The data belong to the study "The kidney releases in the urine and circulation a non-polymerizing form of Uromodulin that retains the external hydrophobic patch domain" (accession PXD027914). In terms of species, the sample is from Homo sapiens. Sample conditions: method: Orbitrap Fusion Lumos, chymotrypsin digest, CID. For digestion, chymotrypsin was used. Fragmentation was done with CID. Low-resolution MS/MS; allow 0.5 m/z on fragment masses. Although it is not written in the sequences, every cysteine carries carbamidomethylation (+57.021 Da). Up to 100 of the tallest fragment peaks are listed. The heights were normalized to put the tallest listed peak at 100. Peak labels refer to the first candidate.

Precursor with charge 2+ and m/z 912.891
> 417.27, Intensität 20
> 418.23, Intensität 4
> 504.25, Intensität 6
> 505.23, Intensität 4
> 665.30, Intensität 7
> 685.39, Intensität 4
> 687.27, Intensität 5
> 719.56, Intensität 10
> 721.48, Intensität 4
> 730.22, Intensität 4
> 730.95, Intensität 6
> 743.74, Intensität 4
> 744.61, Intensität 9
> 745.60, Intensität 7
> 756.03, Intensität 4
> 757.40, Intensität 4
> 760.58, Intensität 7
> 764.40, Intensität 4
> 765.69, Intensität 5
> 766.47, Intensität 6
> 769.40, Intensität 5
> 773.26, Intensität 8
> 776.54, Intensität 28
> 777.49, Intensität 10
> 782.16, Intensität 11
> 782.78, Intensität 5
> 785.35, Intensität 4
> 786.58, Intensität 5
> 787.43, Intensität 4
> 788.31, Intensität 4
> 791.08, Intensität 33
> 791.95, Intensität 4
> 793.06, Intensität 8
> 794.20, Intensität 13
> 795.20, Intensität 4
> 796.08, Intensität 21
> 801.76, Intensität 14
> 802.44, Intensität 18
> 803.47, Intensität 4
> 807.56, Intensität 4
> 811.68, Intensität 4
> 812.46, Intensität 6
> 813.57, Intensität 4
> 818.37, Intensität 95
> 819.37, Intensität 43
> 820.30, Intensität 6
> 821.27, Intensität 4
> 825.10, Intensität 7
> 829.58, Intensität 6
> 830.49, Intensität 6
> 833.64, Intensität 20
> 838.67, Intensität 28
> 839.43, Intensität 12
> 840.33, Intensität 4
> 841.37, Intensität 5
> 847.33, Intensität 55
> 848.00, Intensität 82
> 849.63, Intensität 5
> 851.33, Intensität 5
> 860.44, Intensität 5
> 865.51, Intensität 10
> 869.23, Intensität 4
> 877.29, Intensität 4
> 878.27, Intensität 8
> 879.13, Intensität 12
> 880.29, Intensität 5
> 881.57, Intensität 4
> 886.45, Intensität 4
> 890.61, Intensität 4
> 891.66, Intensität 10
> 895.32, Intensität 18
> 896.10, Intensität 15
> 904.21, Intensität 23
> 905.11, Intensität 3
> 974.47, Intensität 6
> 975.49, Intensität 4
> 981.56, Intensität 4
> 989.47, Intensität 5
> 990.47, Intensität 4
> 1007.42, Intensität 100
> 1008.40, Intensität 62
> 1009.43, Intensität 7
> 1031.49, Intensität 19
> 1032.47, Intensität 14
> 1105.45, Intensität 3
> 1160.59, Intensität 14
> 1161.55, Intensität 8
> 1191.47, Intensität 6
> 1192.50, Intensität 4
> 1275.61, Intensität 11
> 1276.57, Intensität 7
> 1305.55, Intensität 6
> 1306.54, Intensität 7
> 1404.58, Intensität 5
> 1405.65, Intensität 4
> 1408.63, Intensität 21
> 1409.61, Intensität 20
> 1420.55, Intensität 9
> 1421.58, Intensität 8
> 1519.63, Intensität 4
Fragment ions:
y7	818.37
y8 +R	974.47
y9 +G	1031.49
y10 +E	1160.59
y11 +D	1275.61
y12 +E	1404.58
y13 +D	1519.63
y14^2 +A	796.08
b6	665.30
b7 +E	794.20
b8 +G	851.33
b9 +R	1007.42
b11 +PS	1191.47
b12 +N	1305.55
b13 +D	1420.55
b14^2 +C	791.08
b15^2 +L	847.33
b9-H2O	989.47
p-H2O^2	904.21
b7 iso1	795.20
y7 iso1	819.37
y8 iso1	975.49
b9 iso1	1008.40
y9 iso1	1032.47
y10 iso1	1161.55
b11 iso1	1192.50
y11 iso1	1276.57
y12 iso1	1405.65
b13 iso1	1421.58
ID: AYADEDEGRPSNDCLL
Confidence in the match: very strong, 99%
Chemical formula: C74H113N21O31S; Theoretical neutral mass: 1823.7632 Da; Matched intensity: 49%; Cleavages seen: 13 of 15; Protein: Desmoglein-1 (DSG1, Q02413); Residues: 704-719; Taxon: Homo sapiens; Stretches of unproven order: A1-Y2, P10-S11